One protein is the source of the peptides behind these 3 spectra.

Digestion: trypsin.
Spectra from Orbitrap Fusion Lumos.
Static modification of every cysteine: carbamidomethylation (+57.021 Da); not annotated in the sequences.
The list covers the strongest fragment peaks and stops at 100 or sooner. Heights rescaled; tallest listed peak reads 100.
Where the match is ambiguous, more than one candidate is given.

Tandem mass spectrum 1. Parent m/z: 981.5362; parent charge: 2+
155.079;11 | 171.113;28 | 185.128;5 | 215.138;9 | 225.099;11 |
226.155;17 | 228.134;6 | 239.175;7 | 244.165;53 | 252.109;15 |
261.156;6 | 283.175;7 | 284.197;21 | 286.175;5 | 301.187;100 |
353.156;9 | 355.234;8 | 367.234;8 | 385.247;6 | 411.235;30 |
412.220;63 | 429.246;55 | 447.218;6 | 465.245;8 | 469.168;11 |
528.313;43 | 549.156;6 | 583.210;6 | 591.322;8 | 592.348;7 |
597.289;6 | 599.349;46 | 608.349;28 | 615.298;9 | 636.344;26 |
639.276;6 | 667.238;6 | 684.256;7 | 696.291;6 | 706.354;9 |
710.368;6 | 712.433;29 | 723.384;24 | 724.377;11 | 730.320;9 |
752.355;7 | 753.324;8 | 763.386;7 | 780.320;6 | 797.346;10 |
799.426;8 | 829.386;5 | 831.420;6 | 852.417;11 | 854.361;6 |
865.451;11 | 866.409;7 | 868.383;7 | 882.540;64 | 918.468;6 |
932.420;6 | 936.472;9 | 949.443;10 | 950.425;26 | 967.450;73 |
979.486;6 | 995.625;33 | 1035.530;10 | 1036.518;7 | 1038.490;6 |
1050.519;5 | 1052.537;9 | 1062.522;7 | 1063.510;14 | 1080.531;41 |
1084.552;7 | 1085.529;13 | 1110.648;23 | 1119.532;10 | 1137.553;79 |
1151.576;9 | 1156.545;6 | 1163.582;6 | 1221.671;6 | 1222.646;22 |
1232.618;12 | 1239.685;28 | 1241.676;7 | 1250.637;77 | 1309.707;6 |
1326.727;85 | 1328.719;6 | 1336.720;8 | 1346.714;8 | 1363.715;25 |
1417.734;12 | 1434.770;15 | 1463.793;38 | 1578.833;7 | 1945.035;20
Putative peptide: VALTNHSEDIGLLAVQGPK, 0.99
Labelled peaks:
mz,ion
301.187,y3
1326.727,y13
1137.553,b11
1250.637,b12
967.450,b9
882.540,y9
412.220,y4-NH3
429.246,y4
244.165,y2
599.349,y6
528.313,y5
1080.531,b10
1463.793,y14
995.625,y10
411.235,y4-H2O
712.433,y7
171.113,b2
608.349,a6
1239.685,y12
950.425,b9-NH3
636.344,b6
1363.715,b13
723.384,b7
1110.648,y11
1222.646,a12
284.197,b3
226.155,y2-H2O
252.109,internal NH
1434.770,b14
1063.510,b10-NH3
1417.734,b14-NH3
1232.618,b12-H2O
852.417,b8
469.168,internal HSED
225.099,internal HS
949.443,b9-H2O
1119.532,b11-H2O
1052.537,a10
215.138,internal LT
706.354,b7-NH3
353.156,internal TNH
355.234,internal GLLA
367.234,b4-H2O
1062.522,b10-H2O
283.175,y3-H2O
385.247,b4
1309.707,y13-NH3
228.134,internal VQ
831.420,y16-NH3^2
1221.671,y12-H2O
185.128,internal AL
286.175,internal ALT

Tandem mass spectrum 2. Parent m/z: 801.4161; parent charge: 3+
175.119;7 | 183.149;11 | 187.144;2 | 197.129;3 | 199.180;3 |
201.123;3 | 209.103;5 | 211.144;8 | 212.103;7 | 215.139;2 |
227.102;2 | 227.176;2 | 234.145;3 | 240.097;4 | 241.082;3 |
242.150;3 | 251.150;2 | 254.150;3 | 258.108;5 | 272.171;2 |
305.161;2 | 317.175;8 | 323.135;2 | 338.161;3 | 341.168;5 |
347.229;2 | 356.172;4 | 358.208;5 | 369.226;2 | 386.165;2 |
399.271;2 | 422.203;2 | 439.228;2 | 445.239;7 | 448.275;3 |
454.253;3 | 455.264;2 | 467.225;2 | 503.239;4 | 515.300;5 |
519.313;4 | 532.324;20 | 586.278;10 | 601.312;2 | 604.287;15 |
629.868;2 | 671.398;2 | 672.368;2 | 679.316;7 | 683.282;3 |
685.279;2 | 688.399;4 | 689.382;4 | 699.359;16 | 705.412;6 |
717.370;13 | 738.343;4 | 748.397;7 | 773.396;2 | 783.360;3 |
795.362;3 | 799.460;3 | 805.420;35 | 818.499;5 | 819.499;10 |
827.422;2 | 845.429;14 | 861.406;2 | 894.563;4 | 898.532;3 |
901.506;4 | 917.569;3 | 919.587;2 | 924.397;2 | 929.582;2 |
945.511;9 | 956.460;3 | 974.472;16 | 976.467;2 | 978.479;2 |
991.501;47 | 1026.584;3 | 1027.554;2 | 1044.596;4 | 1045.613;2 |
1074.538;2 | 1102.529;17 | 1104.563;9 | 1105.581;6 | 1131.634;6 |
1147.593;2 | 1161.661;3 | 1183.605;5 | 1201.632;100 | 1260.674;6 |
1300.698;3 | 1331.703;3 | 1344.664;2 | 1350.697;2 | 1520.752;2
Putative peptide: HAFFTIQEQVPLWGSEPIFR, 0.99
Labelled peaks:
mz,ion
1201.632,y10
991.501,y8
805.420,y7
532.324,y4
1102.529,b9
699.359,b6-H2O
974.472,b8
604.287,b5
845.429,b7
717.370,b6
183.149,internal PL-CO
586.278,b5-H2O
211.144,internal PL
175.119,y1
748.397,y6
258.108,internal QE
209.103,b2
515.300,y4-NH3
240.097,internal QE-H2O
356.172,b3
503.239,b4
338.161,b3-H2O
956.460,b8-H2O
197.129,internal VP
1300.698,y11
242.150,internal IQ
187.144,internal TI-CO
227.102,internal EP
1074.538,a9
305.161,y2-NH3
827.422,b7-H2O
467.225,internal AFFT
215.139,internal TI
386.165,internal QEQ

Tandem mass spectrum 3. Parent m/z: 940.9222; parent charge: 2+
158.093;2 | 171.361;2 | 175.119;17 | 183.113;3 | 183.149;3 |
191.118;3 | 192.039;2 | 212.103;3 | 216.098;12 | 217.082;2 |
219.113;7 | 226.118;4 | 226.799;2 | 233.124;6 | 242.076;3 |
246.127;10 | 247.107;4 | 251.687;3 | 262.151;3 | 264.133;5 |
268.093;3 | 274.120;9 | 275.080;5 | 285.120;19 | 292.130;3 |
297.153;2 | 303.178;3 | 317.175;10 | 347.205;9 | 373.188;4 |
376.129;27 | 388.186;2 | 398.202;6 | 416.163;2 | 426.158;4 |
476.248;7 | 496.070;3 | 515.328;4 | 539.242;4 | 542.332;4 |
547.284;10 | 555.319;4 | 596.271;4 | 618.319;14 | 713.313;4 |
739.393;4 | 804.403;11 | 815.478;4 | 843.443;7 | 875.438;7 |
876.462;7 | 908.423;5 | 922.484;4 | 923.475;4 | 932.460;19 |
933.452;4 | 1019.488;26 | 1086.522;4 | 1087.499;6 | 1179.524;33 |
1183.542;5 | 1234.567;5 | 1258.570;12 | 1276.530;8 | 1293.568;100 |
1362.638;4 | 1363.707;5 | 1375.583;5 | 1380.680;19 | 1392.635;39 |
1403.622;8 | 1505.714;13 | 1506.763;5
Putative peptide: TNCLVNCSGAWAAETAR, 0.99
Labelled peaks:
mz,ion
1293.568,y12
1392.635,y13
1179.524,y11
376.129,b3
1019.488,y10
932.460,y9
175.119,y1
618.319,y6
1505.714,y14
216.098,b2
804.403,y7
246.127,internal CL-CO
547.284,y5
274.120,internal CL
347.205,y3
1276.530,y12-NH3
476.248,y4
875.438,y8
275.080,internal NC
158.093,y1-NH3

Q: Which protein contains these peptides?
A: Sarcosine dehydrogenase, mitochondrial (g.16468, A0A1B6G339, Cuerna arida).

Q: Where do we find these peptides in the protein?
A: TNCLVNCSGAWAAETAR (30-46), VALTNHSEDIGLLAVQGPK (436-454), HAFFTIQEQVPLWGSEPIFR (588-607).

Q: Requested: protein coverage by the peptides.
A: 56/689 residues (8%).